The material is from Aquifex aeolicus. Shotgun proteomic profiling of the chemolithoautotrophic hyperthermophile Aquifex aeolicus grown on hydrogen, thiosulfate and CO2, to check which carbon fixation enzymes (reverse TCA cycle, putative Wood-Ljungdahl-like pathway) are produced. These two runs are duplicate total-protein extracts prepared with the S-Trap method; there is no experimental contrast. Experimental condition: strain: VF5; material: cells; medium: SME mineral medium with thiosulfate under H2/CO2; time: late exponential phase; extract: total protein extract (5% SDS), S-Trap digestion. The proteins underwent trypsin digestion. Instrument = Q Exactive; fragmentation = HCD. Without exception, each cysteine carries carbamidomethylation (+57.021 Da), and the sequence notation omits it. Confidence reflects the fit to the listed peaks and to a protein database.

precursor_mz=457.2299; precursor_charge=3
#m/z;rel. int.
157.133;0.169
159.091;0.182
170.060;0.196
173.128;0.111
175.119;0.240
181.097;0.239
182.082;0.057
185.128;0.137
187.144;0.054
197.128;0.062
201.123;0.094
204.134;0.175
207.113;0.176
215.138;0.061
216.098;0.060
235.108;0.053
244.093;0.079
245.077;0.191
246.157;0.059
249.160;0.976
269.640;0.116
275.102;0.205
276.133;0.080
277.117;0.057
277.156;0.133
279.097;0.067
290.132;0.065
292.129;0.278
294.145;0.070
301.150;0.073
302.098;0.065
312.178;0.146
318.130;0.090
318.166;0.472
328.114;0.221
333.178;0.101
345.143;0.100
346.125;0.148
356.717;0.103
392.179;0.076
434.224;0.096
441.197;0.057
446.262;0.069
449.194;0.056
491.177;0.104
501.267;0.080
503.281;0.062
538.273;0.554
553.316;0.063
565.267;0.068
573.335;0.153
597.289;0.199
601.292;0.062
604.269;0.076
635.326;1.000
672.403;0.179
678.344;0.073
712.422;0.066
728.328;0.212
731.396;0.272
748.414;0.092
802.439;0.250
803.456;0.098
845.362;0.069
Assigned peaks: 175.119 is y1 +R, 312.178 is y2 +H, 538.273 is y4 +PE, 269.640 is y4^2, 635.326 is y5 +P, 318.166 is y5^2, 748.414 is y6 +L, 277.156 is b2 +IY, 392.179 is b3 +D, 604.269 is b5-18, 249.160 is a2, 187.144 is int(TL-28), 197.128 is int(TL-18), 215.138 is int(TL), 245.077 is int(DE), 279.097 is int(YD), 328.114 is int(DET-18), 346.125 is int(DET)
Peptide call: IYDETLPPEHR (99%)
Elemental formula: C61H92N16O20; Share of listed intensity explained: 47%; From protein: DMSO reductase chain B (dmsB1, O67279); Position in protein: 140-150; Protein's organism: Aquifex aeolicus; Residues whose order the peaks leave open: I1-Y2, E4-T5, P8-E9
Looks chimeric with: WMYTEGK (2+, m/z 457.71): 204.134 is y2, 333.178 is y3, 434.224 is y4, 597.289 is y5, 728.328 is y6